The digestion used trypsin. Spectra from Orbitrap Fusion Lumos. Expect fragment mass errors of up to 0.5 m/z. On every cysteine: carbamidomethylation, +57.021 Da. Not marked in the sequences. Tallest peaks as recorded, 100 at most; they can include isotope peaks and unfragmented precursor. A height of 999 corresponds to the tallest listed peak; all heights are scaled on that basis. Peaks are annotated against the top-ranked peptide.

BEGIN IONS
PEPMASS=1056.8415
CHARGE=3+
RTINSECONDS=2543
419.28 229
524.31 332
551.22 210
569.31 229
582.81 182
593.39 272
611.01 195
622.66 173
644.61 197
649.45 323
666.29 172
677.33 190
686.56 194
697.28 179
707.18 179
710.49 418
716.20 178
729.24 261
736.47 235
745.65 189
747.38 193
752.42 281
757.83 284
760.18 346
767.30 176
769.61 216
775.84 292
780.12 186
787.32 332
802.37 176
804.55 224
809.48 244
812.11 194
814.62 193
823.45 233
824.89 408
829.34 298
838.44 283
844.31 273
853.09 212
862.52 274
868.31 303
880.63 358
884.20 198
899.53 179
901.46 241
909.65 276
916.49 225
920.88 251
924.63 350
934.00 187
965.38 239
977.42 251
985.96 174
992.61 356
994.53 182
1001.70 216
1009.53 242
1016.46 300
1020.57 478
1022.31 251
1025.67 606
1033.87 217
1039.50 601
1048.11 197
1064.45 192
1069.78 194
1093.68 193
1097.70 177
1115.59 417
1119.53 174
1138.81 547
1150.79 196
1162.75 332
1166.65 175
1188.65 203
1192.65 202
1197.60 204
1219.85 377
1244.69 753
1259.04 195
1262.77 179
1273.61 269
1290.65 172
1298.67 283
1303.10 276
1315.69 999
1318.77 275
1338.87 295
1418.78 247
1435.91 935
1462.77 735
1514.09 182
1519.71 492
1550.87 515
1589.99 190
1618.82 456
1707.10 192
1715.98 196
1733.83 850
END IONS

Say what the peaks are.
524.31 y5
710.49 y7
823.45 y8
924.63 y9
1025.67 y10
1138.81 y11
1338.87 y13
1435.91 y14
1550.87 y15
1707.10 y17
787.32 b7
901.46 b8
1016.46 b9
1115.59 b10
1244.69 b11
1315.69 b12
1462.77 b13
1519.71 b14
1618.82 b15
1733.83 b16
1298.67 b12-NH3

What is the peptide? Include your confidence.
1. FDNTTAHNDVEAFGVDPAELTTLGEHLGVV [0.99]

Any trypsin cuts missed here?
There are none.

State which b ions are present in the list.
b7, b8, b9, b10, b11, b12, b13, b14, b15 and b16.